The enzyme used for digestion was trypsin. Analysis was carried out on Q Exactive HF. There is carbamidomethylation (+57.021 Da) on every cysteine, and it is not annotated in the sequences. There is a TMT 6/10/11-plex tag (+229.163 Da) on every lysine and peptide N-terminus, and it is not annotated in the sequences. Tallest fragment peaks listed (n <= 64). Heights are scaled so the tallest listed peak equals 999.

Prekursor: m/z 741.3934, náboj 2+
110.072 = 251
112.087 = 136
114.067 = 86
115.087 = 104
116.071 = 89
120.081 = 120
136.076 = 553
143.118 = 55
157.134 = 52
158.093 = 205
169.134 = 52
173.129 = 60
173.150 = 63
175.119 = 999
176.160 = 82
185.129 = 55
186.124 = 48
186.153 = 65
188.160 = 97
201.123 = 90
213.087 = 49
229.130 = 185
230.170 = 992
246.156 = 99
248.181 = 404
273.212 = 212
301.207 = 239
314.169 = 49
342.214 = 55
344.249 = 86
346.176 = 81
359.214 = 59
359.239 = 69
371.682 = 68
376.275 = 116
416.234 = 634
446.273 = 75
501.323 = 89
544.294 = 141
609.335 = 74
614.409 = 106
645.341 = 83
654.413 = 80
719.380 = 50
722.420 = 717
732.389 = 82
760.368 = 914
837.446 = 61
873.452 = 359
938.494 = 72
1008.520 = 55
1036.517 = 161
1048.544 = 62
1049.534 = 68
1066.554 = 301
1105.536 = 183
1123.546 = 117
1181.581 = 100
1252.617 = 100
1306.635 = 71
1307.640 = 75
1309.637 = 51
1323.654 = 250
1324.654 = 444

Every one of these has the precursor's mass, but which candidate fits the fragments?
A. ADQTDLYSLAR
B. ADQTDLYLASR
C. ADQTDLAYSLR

A, that is, ADQTDLYSLAR. The counts of b and y ions that match are 18 for A, 15 for B and 13 for C.

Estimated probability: 99%
Interpreted peaks: {"112.09": "immonium R-NH3", "136.08": "immonium Y", "157.13": "int. LA-CO", "158.09": "y1-NH3", "173.13": "int. SL-CO", "175.12": "y1", "185.13": "int. LA", "201.12": "int. SL", "229.13": "y2-NH3", "230.17": "intact tag", "246.16": "y2", "273.21": "a1", "301.21": "b1", "342.21": "y3-NH3", "359.24": "y3", "416.23": "b2", "446.27": "y4", "544.29": "b3", "609.34": "y5", "645.34": "b4", "722.42": "y6", "732.39": "p-H2O(2+)", "760.37": "b5", "837.45": "y7", "873.45": "b6", "938.49": "y8", "1008.52": "a7", "1036.52": "b7", "1048.54": "y9-H2O", "1049.53": "y9-NH3", "1066.55": "y9", "1105.54": "b8-H2O", "1123.55": "b8", "1181.58": "y10"}